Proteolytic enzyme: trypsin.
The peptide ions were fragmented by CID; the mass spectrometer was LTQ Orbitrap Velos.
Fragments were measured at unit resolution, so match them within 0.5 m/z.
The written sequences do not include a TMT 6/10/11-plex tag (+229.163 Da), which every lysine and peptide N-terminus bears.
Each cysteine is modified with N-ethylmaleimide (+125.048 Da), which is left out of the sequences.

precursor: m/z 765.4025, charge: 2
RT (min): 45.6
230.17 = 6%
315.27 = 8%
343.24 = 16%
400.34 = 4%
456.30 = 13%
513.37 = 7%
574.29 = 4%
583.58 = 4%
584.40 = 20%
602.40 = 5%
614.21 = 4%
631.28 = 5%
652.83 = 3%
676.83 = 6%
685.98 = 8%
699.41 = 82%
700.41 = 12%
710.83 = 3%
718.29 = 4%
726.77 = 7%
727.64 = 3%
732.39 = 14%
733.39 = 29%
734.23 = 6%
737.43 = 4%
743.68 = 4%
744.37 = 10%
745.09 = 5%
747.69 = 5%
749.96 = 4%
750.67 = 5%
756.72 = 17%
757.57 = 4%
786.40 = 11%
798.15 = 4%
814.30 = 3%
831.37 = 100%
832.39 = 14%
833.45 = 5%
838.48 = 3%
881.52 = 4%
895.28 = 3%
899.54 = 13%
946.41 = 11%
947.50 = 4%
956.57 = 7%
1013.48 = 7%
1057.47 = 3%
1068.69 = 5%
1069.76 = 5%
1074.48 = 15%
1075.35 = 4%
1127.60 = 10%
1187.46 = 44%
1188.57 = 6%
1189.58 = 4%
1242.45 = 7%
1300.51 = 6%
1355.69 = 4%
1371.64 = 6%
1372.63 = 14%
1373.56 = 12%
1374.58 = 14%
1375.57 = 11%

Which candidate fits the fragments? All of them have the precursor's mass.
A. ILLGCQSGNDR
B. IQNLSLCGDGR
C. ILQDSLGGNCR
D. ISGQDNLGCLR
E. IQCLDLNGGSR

C, sequence ILQDSLGGNCR. Compare the matched b and y ions: 6 for A, 5 for B, 17 for C, 6 for D and 6 for E.

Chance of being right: 99%
Peak labels: 831.37 [y7], 699.41 [b4], 1187.46 [y10], 584.40 [b3], 756.72 [parent-H2O^2+], 343.24 [b1], 1074.48 [y9], 832.39 [y7 iso1], 899.54 [b6], 456.30 [b2], 700.41 [b4 iso1], 946.41 [y8], 786.40 [b5], 744.37 [y6], 1127.60 [b9], 315.27 [a1], 956.57 [b7], 1013.48 [b8], 1188.57 [y10 iso1], 631.28 [y5], 614.21 [y5-NH3], 1075.35 [y9 iso1], 574.29 [y4], 947.50 [y8 iso1], 1355.69 [b10], 881.52 [b6-H2O], 1057.47 [y9-NH3], 814.30 [y7-NH3]